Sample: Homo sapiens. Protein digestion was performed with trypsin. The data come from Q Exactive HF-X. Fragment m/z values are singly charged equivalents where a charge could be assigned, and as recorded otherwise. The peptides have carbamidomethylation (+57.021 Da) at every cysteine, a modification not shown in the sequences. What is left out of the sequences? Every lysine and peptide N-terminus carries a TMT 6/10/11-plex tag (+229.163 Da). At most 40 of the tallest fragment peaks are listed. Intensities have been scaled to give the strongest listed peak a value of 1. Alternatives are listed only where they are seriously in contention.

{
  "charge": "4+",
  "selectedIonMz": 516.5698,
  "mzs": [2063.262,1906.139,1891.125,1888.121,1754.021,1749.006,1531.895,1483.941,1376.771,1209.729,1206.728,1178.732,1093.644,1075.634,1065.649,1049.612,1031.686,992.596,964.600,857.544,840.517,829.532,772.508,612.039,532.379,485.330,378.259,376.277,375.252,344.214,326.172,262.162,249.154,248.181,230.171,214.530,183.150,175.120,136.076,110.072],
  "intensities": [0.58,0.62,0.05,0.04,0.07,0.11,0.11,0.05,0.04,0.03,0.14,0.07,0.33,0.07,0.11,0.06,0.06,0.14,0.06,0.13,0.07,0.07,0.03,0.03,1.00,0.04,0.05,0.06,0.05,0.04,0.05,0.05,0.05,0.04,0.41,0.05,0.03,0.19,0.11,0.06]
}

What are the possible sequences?
NAKGYTIPLDKR
How sure: 99%

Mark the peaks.
- imm(Y), 136.076
- y1, 175.120
- whole tag, 230.171
- internal-PLD, 326.172
- b1, 344.214
- y2, 532.379
- b3, 772.508
- b4, 829.532
- y5-NH3, 840.517
- y5, 857.544
- a5, 964.600
- b5, 992.596
- a6, 1065.649
- b6-H2O, 1075.634
- b6, 1093.644
- a7, 1178.732
- b7, 1206.728
- b10, 1531.895
- precursor, 2063.262

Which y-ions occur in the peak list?
y1, y2 and y5.